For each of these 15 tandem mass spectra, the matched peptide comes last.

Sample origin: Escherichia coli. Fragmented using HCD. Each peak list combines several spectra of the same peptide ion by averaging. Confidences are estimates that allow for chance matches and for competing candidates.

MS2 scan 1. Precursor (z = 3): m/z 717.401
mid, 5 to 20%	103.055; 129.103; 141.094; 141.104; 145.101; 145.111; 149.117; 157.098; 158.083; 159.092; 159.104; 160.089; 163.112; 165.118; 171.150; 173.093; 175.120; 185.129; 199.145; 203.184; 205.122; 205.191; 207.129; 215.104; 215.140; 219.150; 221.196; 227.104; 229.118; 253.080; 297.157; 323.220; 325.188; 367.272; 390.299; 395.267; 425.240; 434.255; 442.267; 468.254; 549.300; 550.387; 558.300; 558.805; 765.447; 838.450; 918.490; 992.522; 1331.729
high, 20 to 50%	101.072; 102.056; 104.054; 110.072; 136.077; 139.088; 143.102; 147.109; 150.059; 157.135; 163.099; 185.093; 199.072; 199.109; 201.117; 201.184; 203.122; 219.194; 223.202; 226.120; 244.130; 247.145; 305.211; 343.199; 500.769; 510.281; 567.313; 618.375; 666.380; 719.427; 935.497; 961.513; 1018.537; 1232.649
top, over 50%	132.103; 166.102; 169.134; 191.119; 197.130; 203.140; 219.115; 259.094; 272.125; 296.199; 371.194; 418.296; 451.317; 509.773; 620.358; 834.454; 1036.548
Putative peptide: [+304.2054]-LSDVDTTPVVVN[+0.9840]GVVFAL
Probability correct: 99%
Lower-ranked matches: none in contention
Elemental formula: C91[13C]7H160N21[15N]O31
Calculated mass: 2149.1825 Da
Organism: Escherichia coli
Order taken from the database: P8-V9, V11-F16
Assigned peaks:
132.103 y1
203.140 y2
549.300 y16 3+
418.296 b1
620.358 b3
719.427 b4
834.454 b5
935.497 b6
1036.548 b7
1232.649 b9
1331.729 b10
185.129 y2-H2O
1018.537 b7-H2O
390.299 a1
272.125 int(VN[+0.9840]G)
296.199 int(PVV)
371.194 int(VVN[+0.9840]G)
395.267 int(PVVV)
567.313 int(PVVVN[+0.9840]G)
305.211 whole tag

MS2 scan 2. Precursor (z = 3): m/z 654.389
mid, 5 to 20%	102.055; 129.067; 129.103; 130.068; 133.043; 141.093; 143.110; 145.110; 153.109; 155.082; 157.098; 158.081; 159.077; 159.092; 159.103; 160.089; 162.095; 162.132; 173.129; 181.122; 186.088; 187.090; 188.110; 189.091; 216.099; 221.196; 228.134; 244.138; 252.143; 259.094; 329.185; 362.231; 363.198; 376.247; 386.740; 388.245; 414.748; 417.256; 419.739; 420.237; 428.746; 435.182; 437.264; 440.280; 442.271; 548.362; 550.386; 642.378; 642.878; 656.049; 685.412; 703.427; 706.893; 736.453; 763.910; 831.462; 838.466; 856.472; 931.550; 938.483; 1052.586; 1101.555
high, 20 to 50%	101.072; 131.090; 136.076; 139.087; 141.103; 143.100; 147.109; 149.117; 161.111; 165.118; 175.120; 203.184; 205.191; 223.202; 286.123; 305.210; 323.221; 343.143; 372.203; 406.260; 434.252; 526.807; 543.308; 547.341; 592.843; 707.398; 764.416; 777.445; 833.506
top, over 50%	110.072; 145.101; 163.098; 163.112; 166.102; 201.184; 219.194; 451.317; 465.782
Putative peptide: [+304.2054]-TPLSLNTPPGEVK[+304.2054]
Probability correct: 90%
Lower-ranked matches: none in contention
Elemental formula: C74[13C]14H149N21[15N]2O26
Calculated mass: 1960.1455 Da
Organism: Escherichia coli
Order taken from the database: P2-S4, L5-T7, G10-E11
Assigned peaks:
451.317 y1
550.386 y2
736.453 y4
833.506 y5
417.256 y5 2+
465.782 y6 2+
406.260 b1
703.427 b4
685.412 b4-H2O
102.055 immonium E
305.210 whole tag

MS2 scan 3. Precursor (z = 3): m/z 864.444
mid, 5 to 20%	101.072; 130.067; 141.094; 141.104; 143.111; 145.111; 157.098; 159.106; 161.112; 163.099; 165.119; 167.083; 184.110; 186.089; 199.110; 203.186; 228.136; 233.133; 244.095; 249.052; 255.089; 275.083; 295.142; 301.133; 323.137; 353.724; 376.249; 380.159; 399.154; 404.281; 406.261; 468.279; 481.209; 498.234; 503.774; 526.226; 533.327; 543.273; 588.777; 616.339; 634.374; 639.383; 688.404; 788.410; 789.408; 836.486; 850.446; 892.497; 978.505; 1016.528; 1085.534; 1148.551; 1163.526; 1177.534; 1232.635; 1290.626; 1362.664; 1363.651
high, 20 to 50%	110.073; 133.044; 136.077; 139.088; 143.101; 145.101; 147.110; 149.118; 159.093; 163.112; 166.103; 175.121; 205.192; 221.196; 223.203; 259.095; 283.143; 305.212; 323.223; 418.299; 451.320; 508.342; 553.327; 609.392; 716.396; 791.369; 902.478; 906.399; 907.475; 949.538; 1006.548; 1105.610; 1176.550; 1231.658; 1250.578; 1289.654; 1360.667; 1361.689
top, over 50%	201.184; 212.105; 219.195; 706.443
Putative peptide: [+304.2054]-TFYWNC[+57.0215]LAPNAGGEPTGK[+304.2054]
Probability correct: 99%
Lower-ranked matches: none in contention
Elemental formula: C103[13C]14H175N29[15N]2O33S
Calculated mass: 2590.3100 Da
Organism: Escherichia coli
Order taken from the database: P9-A11, G13-E14
Assigned peaks:
451.320 y1
508.342 y2
609.392 y3
706.443 y4
353.724 y4 2+
892.497 y6
949.538 y7
1231.658 y10
616.339 y10 2+
788.410 y13 2+
406.261 b1
553.327 b2
716.396 b3
902.478 b4
1016.528 b5
1176.550 b6
1289.654 b7
1360.667 b8
688.404 a3
1148.551 a6
186.089 int(AGG)
244.095 int(GGE)
283.143 int(APN)
526.226 int(PNAGGE)
133.044 immonium C(cam)
136.077 immonium Y
159.093 immonium W
305.212 whole tag
1177.534 b6 isotope
1361.689 b8 isotope

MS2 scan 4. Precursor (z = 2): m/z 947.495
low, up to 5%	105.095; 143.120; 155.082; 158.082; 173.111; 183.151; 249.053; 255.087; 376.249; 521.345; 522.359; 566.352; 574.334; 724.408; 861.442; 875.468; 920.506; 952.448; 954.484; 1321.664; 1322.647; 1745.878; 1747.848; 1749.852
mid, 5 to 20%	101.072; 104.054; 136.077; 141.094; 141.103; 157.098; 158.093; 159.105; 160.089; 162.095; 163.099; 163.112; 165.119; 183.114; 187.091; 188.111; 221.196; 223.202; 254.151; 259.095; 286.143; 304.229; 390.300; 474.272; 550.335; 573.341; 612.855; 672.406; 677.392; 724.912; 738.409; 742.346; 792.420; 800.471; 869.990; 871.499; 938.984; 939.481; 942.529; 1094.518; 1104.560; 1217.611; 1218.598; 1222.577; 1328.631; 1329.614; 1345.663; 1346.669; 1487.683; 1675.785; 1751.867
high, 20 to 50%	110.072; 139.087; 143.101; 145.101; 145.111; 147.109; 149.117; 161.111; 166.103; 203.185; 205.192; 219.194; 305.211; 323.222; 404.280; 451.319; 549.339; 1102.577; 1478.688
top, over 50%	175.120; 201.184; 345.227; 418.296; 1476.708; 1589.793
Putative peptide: [+304.2054]-LMQDC[+57.0215]AAQVVEGIR
Probability correct: 99%
Lower-ranked matches: none in contention
Elemental formula: C72[13C]7H136N23[15N]O25S2
Calculated mass: 1892.9755 Da
Organism: Escherichia coli
Order taken from the database: G12-I13
Assigned peaks:
175.120 y1
345.227 y3
474.272 y4
573.341 y5
672.406 y6
800.471 y7
871.499 y8
942.529 y9
1102.577 y10
1217.611 y11
1345.663 y12
1476.708 y13
418.296 b1
549.339 b2
677.392 b3
792.420 b4
952.448 b5
1094.518 b7
1222.577 b8
1321.664 b9
158.093 y1-NH3
1328.631 y12-NH3
1589.793 b12-NH3
390.300 a1
521.345 a2
938.984 p-NH3 2+
286.143 int(VEG)
101.072 immonium Q
104.054 immonium M
305.211 whole tag
550.335 b2 isotope
939.481 p-NH3 2+ isotope
1218.598 y11 isotope
1322.647 b9 isotope
1329.614 y12-NH3 isotope
1346.669 y12 isotope

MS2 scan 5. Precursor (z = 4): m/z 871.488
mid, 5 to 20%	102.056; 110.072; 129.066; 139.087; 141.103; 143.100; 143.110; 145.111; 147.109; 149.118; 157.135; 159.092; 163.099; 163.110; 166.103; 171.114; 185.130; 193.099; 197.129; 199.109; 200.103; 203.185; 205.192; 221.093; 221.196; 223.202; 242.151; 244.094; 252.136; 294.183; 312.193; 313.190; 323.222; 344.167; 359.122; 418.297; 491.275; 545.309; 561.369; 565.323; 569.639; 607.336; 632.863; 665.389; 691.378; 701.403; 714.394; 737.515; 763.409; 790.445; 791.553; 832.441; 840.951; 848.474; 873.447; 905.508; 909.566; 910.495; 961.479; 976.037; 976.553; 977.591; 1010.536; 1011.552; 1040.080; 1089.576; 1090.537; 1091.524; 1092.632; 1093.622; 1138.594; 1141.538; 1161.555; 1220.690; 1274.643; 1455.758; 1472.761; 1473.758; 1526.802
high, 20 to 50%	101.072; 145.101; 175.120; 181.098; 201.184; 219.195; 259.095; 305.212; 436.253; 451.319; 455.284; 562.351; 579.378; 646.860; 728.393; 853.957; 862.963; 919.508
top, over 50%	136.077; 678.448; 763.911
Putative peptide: [+304.2054]-K[+304.2054]GN[+0.9840]GYYYAPTLLAGALQDDAIVQK[+304.2054]
Probability correct: 99%
Lower-ranked matches: none in contention
Elemental formula: C138[13C]21H252N37[15N]3O46
Calculated mass: 3481.9225 Da
Organism: Escherichia coli
Order taken from the database: G2-N3, G4-Y5, P9-T10, A15-L16, D19-A20
Assigned peaks:
451.319 y1
579.378 y2
678.448 y3
791.553 y4
977.591 y6
1092.632 y7
1220.690 y8
737.515 b1
909.566 b3
455.284 b3 2+
565.323 b5 2+
646.860 b6 2+
1455.758 b7
728.393 b7 2+
1526.802 b8
763.911 b8 2+
862.963 b10 2+
919.508 b11 2+
976.037 b12 2+
1011.552 b13 2+
1040.080 b14 2+
561.369 y2-H2O
562.351 y2-NH3
853.957 b10-H2O 2+
910.495 b11-H2O 2+
129.066 int(AG)
157.135 int(LA-CO)
171.114 int(PT-CO)
181.098 int(PT-H2O)
185.130 int(LA)
193.099 int(GY-CO)
199.109 int(PT)
200.103 int(AGA)
221.093 int(GY)
242.151 int(LQ)
244.094 int(QD)
294.183 int(PTL-H2O)
312.193 int(PTL)
313.190 int(ALQ)
359.122 int(QDD)
101.072 immonium Q
136.077 immonium Y
305.212 whole tag
976.553 b12 2+ isotope
1093.622 y7 isotope

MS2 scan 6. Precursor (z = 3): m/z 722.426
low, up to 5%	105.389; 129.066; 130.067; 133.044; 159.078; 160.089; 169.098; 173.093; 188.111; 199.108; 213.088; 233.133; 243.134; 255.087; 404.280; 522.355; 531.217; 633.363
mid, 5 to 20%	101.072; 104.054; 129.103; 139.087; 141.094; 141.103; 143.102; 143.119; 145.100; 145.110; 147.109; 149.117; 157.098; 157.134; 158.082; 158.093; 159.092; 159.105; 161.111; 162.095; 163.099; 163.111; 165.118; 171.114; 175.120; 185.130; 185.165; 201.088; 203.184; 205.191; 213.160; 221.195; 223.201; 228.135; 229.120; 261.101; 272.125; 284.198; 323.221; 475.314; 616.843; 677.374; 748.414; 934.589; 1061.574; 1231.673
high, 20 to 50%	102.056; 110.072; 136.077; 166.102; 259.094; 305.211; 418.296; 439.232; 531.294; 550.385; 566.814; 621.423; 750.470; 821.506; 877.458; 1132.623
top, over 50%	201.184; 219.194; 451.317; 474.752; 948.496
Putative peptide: [+304.2054]-LGSN[+0.9840]AEALAVIAEAVK[+304.2054]
Probability correct: 99%
Lower-ranked matches: none in contention
Elemental formula: C82[13C]14H165N23[15N]2O30
Calculated mass: 2164.2565 Da
Organism: Escherichia coli
Order taken from the database: S3-N4
Assigned peaks:
451.317 y1
550.385 y2
621.423 y3
750.470 y4
821.506 y5
934.589 y6
418.296 b1
475.314 b2
677.374 b4
748.414 b5
877.458 b6
948.496 b7
1061.574 b8
1132.623 b9
1231.673 b10
272.125 int(AEA)
284.198 int(LAV)
102.056 immonium E
305.211 whole tag

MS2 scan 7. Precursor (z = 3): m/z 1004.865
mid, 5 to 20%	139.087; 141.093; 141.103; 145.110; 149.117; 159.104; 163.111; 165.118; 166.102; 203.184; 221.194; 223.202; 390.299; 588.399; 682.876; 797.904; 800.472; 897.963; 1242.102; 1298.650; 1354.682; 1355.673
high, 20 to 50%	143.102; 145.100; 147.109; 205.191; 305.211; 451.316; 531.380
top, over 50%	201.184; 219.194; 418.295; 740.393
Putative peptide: [+304.2054]-LLGPDVGFDSIN[+0.9840]DRPMAEELSK[+304.2054]
Probability correct: 90%
Lower-ranked matches: none in contention
Elemental formula: C118[13C]14H214N32[15N]2O43S
Calculated mass: 3011.5735 Da
Organism: Escherichia coli
Order taken from the database: P4-D5, V6-D9, S10-I11, R14-S21
Assigned peaks:
451.316 y1
682.876 y9 2+
740.393 y10 2+
797.904 y11 2+
897.963 y13 2+
418.295 b1
531.380 b2
588.399 b3
800.472 b5
390.299 a1
305.211 whole tag

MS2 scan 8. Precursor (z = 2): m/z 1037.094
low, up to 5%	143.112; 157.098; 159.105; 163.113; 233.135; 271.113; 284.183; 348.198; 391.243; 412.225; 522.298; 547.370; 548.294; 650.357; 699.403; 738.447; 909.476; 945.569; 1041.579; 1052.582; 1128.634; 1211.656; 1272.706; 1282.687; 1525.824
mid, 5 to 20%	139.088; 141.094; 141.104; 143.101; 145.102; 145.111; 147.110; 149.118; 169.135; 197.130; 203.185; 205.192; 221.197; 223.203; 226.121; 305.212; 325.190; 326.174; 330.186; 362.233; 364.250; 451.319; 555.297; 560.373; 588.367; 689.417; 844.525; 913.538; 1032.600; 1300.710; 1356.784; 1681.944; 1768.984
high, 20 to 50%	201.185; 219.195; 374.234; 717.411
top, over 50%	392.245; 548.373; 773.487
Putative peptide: [+304.2054]-SPVEPVQSTAPQPK[+304.2054]
Probability correct: 99%
Lower-ranked matches: none in contention
Elemental formula: C78[13C]14H153N23[15N]2O28
Calculated mass: 2072.1727 Da
Organism: Escherichia coli
Order taken from the database: P2-V3, P5-V6, P11-Q12
Assigned peaks:
451.319 y1
548.373 y2
773.487 y4
844.525 y5
945.569 y6
1032.600 y7
1356.784 y10
1681.944 y13
392.245 b1
588.367 b3
717.411 b4
913.538 b6
1041.579 b7
1128.634 b8
1300.710 b10
1525.824 b12
699.403 b4-H2O
1211.656 b9-H2O
1282.687 b10-H2O
364.250 a1
560.373 a3
689.417 a4
1272.706 a10
169.135 int(PV-CO)
197.130 int(PV)
226.121 int(PQ)
325.190 int(PVQ)
326.174 int(PVE)
412.225 int(PVQS)
522.298 int(PVEPV)
650.357 int(PVEPVQ)
305.212 whole tag

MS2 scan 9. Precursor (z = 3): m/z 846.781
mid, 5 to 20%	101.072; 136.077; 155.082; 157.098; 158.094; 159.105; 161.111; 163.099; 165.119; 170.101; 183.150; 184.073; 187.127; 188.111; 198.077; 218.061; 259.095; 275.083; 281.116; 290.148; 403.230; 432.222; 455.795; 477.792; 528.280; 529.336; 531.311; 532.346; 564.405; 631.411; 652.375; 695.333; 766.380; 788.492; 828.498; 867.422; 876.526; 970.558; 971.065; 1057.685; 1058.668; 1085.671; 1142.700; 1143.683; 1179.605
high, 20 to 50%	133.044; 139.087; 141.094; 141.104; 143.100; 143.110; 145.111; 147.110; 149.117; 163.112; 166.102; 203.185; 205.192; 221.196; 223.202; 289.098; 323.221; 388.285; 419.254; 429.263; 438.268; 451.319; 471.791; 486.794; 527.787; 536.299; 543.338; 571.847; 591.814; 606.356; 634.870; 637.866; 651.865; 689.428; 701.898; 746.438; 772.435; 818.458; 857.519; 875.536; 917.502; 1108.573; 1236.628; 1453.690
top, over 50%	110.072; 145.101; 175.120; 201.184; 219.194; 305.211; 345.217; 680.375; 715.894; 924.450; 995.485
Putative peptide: [+304.2054]-RLDVSPLGC[+57.0215]GALAGTAYEIDR
Probability correct: 99%
Lower-ranked matches: none in contention
Elemental formula: C102[13C]7H180N31[15N]O35S
Calculated mass: 2537.3215 Da
Organism: Escherichia coli
Order taken from the database: R1-D3, Y17-E18
Assigned peaks:
175.120 y1
290.148 y2
403.230 y3
695.333 y5
766.380 y6
867.422 y7
924.450 y8
995.485 y9
1108.573 y10
1179.605 y11
1236.628 y12
1453.690 y14
689.428 b3
345.217 b3 2+
788.492 b4
875.536 b5
438.268 b5 2+
486.794 b6 2+
1085.671 b7
543.338 b7 2+
1142.700 b8
571.847 b8 2+
651.865 b9 2+
680.375 b10 2+
715.894 b11 2+
772.435 b12 2+
158.094 y1-NH3
857.519 b5-H2O
429.263 b5-H2O 2+
477.792 b6-H2O 2+
1057.685 a7
275.083 int(GC[+57.0215]G)
289.098 int(C[+57.0215]GA)
133.044 immonium C(cam)
136.077 immonium Y
305.211 whole tag
652.375 b9 2+ isotope
876.526 b5 isotope

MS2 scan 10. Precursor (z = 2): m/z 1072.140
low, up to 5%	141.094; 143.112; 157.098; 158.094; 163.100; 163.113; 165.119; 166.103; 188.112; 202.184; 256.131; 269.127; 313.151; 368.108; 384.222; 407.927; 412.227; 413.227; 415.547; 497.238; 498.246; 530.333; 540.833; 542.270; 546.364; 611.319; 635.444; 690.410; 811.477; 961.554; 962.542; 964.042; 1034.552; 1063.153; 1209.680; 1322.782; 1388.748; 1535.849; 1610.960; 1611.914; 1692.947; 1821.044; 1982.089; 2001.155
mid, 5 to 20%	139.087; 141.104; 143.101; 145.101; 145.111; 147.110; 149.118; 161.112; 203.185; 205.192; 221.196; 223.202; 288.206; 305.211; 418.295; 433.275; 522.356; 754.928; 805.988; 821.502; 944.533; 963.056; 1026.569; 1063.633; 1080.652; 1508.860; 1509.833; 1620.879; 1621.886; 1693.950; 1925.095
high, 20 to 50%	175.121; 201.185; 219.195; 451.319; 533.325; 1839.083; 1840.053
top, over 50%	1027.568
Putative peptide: [+304.2054]-LDK[+304.2054]DELGEIAK[+304.2054]
Probability correct: 99%
Lower-ranked matches: none in contention
Elemental formula: C74[13C]21H163N22[15N]3O29
Calculated mass: 2142.2664 Da
Organism: Escherichia coli
Order taken from the database: K3-D4
Assigned peaks:
451.319 y1
522.356 y2
635.444 y3
821.502 y5
1063.633 y7
1610.960 y9
805.988 y9 2+
418.295 b1
533.325 b2
1080.652 b4
1209.680 b5
1322.782 b6
690.410 b7 2+
1508.860 b8
754.928 b8 2+
1621.886 b9
811.477 b9 2+
1692.947 b10
1063.153 p-H2O 2+
305.211 whole tag

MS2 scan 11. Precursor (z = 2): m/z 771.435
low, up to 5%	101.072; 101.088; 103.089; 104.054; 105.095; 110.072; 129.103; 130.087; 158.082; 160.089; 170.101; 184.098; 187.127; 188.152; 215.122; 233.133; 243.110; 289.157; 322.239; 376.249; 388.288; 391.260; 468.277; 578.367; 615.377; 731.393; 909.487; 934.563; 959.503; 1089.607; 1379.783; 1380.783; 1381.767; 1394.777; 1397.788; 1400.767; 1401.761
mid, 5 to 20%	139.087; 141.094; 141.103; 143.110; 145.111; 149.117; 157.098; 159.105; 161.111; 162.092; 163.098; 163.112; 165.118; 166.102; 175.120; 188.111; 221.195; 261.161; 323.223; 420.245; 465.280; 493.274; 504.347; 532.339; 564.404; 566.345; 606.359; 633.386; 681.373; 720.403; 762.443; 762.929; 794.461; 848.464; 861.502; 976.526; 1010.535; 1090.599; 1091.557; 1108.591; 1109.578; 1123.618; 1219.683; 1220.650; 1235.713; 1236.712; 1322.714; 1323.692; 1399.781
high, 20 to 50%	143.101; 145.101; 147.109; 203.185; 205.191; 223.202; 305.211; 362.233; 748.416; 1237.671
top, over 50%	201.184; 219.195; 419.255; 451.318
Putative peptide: [+304.2054]-NITDIDDK[+304.2054]
Probability correct: 99%
Lower-ranked matches: none in contention
Elemental formula: C52[13C]14H112N16[15N]2O23
Calculated mass: 1540.8558 Da
Organism: Escherichia coli
Order taken from the database: none
Assigned peaks:
451.318 y1
566.345 y2
681.373 y3
794.461 y4
909.487 y5
1010.535 y6
1123.618 y7
419.255 b1
532.339 b2
633.386 b3
748.416 b4
861.502 b5
976.526 b6
1091.557 b7
615.377 b3-H2O
731.393 b4-NH3
959.503 b6-NH3
391.260 a1
504.347 a2
762.929 p-NH3 2+
305.211 whole tag

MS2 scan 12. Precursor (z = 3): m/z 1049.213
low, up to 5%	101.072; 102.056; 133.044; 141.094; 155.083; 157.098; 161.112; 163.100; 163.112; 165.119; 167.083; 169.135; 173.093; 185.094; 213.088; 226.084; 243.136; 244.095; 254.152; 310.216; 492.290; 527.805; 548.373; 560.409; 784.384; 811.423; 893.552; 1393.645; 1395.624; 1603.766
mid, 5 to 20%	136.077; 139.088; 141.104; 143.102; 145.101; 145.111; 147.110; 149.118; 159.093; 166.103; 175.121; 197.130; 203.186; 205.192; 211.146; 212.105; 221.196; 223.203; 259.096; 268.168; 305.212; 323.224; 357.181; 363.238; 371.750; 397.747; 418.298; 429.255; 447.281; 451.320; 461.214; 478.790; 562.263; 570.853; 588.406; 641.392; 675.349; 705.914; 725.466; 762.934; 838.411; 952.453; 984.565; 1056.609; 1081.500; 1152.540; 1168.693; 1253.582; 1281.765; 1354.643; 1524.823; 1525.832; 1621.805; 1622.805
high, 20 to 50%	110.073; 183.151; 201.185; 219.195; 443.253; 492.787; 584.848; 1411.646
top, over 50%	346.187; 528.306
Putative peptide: [+304.2054]-LGLHC[+57.0215]VALLENPIGTTAENYLTN[+0.9840]GNR
Probability correct: 98%
Lower-ranked matches: none in contention
Elemental formula: C129[13C]7H221N38[15N]O44S
Calculated mass: 3144.6181 Da
Organism: Escherichia coli
Order taken from the database: G2-L3, P12-I13, G24-N25
Assigned peaks:
175.121 y1
346.187 y3
461.214 y4
562.263 y5
675.349 y6
838.411 y7
952.453 y8
1081.500 y9
1152.540 y10
1253.582 y11
1354.643 y12
1411.646 y13
1621.805 y15
418.298 b1
588.406 b3
725.466 b4
363.238 b4 2+
443.253 b5 2+
984.565 b6
492.787 b6 2+
528.306 b7 2+
1168.693 b8
584.848 b8 2+
1281.765 b9
641.392 b9 2+
705.914 b10 2+
762.934 b11 2+
1393.645 y13-H2O
1603.766 y15-H2O
560.409 a3
145.101 int(TA-CO)
155.083 int(TA-H2O)
173.093 int(TA)
183.151 int(PI-CO)
211.146 int(PI)
212.105 int(NP)
226.084 int(EN-H2O)
243.136 int(LE)
244.095 int(EN)
268.168 int(PIG)
357.181 int(LEN)
102.056 immonium E
110.073 immonium H
133.044 immonium C(cam)
136.077 immonium Y
305.212 whole tag
1622.805 y15 isotope

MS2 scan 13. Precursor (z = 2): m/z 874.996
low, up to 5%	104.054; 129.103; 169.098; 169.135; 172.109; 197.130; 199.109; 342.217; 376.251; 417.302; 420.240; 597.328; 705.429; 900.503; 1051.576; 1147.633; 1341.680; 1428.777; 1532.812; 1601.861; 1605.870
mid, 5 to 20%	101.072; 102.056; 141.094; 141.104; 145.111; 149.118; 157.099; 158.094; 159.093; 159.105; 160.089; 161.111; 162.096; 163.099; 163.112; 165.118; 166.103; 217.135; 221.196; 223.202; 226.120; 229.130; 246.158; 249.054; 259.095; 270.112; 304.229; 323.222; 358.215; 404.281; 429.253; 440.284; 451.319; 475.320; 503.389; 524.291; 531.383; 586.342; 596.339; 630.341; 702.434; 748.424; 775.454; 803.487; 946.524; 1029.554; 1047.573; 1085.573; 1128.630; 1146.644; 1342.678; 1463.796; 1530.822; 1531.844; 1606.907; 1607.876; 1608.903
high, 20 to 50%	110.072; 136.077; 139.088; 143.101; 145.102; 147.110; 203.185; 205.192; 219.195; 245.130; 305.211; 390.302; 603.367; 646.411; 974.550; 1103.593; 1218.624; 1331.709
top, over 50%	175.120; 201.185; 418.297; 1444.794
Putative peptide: [+304.2054]-LLDEGNTVPFIAR
Probability correct: 99%
Lower-ranked matches: none in contention
Elemental formula: C72[13C]7H129N20[15N]O23
Calculated mass: 1747.9775 Da
Organism: Escherichia coli
Order taken from the database: G5-N6, P9-I11
Assigned peaks:
175.120 y1
246.158 y2
603.367 y5
702.434 y6
803.487 y7
974.550 y9
1103.593 y10
1218.624 y11
1331.709 y12
418.297 b1
531.383 b2
646.411 b3
775.454 b4
946.524 b6
1047.573 b7
1146.644 b8
158.094 y1-NH3
229.130 y2-NH3
342.217 y3-NH3
586.342 y5-NH3
900.503 y8-NH3
1085.573 y10-H2O
1029.554 b7-H2O
1128.630 b8-H2O
390.302 a1
503.389 a2
358.215 int(PFI)
429.253 int(PFIA)
102.056 immonium E
305.211 whole tag
1147.633 b8 isotope

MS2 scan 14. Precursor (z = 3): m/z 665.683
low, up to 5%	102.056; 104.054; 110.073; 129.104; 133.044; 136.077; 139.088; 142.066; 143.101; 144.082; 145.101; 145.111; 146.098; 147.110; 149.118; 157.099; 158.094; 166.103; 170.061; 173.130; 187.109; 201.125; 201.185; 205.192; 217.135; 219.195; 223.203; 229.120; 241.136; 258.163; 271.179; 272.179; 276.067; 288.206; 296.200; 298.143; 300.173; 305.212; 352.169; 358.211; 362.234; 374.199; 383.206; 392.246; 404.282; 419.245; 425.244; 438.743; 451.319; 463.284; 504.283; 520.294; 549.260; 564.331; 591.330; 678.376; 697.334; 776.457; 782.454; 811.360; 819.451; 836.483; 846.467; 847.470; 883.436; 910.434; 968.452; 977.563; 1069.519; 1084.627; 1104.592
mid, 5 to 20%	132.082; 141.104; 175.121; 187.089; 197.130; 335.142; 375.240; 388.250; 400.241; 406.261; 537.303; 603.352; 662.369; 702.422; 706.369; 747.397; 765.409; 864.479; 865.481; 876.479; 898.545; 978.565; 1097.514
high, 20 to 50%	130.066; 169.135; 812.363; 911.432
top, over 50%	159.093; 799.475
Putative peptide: [+304.2054]-TMC[+57.0215]DVWVPVVESLR
Probability correct: 99%
Lower-ranked matches: none in contention
Elemental formula: C81[13C]7H143N22[15N]O25S2
Calculated mass: 1994.0272 Da
Organism: Escherichia coli
Order taken from the database: none
Assigned peaks:
175.121 y1
288.206 y2
375.240 y3
504.283 y4
603.352 y5
702.422 y6
799.475 y7
400.241 y7 2+
898.545 y8
1084.627 y9
406.261 b1
537.303 b2
697.334 b3
812.363 b4
911.432 b5
1097.514 b6
158.094 y1-NH3
271.179 y2-NH3
358.211 y3-NH3
782.454 y7-NH3
883.436 a5
1069.519 a6
169.135 int(VP-CO)
173.130 int(SL-CO)
197.130 int(VP)
201.125 int(SL)
229.120 int(VE)
276.067 int(C[+57.0215]D)
296.200 int(VPV)
383.206 int(WVP)
425.244 int(PVVE)
102.056 immonium E
104.054 immonium M
133.044 immonium C(cam)
159.093 immonium W
305.212 whole tag

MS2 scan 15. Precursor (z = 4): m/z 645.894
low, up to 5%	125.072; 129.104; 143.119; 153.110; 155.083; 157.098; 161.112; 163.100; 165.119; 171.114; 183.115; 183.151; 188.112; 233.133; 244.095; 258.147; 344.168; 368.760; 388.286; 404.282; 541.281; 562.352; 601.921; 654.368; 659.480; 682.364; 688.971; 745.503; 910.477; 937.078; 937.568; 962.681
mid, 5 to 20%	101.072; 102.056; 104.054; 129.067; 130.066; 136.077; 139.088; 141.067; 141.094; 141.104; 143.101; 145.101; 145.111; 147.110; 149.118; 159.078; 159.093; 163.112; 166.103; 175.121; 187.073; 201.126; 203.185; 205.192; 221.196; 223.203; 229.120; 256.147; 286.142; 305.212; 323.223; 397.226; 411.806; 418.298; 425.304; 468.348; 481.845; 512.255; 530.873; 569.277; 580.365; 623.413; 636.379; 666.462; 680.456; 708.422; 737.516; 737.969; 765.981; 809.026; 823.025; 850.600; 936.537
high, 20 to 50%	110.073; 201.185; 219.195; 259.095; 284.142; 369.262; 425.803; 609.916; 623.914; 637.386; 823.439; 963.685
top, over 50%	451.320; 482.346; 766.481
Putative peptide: [+304.2054]-K[+304.2054]LLPWIDGLLDAGEK[+304.2054]
Probability correct: 99%
Lower-ranked matches: none in contention
Elemental formula: C99[13C]21H198N27[15N]3O31
Calculated mass: 2579.5455 Da
Organism: Escherichia coli
Order taken from the database: L10-D11
Assigned peaks:
451.320 y1
580.365 y2
637.386 y3
708.422 y4
936.537 y6
737.516 b1
369.262 b1 2+
850.600 b2
425.803 b2 2+
963.685 b3
482.346 b3 2+
530.873 b4 2+
623.914 b5 2+
680.456 b6 2+
737.969 b7 2+
766.481 b8 2+
823.025 b9 2+
937.078 b11 2+
562.352 y2-H2O
101.072 int(AG-CO)
129.067 int(AG)
143.119 int(GL-CO)
159.078 int(DA-CO)
171.114 int(GL)
187.073 int(DA)
201.126 int(ID-CO)
229.120 int(ID)
244.095 int(DAG)
256.147 int(PW-CO)
284.142 int(PW)
286.142 int(IDG)
397.226 int(LPW)
512.255 int(PWID)
569.277 int(PWIDG)
682.364 int(PWIDGL)
102.056 immonium E
159.093 immonium W
305.212 whole tag
937.568 b11 2+ isotope